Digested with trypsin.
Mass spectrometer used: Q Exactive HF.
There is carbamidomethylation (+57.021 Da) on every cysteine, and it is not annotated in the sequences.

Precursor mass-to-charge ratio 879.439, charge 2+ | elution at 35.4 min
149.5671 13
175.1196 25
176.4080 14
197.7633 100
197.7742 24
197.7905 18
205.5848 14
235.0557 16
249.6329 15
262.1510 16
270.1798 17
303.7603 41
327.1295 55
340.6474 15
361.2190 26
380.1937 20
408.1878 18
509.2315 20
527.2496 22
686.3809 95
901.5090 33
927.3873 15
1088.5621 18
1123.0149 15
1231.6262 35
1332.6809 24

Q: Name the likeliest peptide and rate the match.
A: [-17.0265]-QQSVTGSADSKPIDVSR 0.99

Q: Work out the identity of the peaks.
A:
y1 175.1196
y2 262.1510
y3 361.2190
y6 686.3809
y8 901.5090
y12 1231.6262
y13 1332.6809
b3 327.1295
b5 527.2496
b4-H2O 408.1878
b5-H2O 509.2315

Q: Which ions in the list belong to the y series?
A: y1, y2, y3, y6, y8, y12 and y13.

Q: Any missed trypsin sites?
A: No missed cleavages.

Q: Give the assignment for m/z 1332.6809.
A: Ion y13 is the peak at m/z 1332.6809: the last 13 residues (TGSADSKPIDVSR), charge 1+.

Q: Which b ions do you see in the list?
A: b3 and b5.